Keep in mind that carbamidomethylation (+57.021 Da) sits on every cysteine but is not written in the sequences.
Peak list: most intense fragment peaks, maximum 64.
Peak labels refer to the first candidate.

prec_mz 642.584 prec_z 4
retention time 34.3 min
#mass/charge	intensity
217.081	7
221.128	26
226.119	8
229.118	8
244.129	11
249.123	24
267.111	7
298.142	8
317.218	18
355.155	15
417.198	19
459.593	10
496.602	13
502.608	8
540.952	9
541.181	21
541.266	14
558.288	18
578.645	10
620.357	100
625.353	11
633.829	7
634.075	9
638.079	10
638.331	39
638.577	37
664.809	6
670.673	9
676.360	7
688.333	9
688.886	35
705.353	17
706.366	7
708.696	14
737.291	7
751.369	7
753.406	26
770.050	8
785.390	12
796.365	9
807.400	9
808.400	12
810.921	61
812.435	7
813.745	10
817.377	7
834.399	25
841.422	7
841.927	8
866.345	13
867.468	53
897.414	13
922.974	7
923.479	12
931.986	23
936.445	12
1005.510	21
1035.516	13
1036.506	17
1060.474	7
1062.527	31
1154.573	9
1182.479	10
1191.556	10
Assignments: nothing assigned
Match: none found

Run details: The analysed material came from Psylliodes chrysocephalus. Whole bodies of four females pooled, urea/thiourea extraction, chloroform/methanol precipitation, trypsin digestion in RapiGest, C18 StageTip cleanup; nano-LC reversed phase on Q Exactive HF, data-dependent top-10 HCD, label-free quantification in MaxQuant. Experimental condition: material: whole body, adult females (pool of 4). The peptides come from proteins digested with trypsin. Method used for fragmentation: HCD.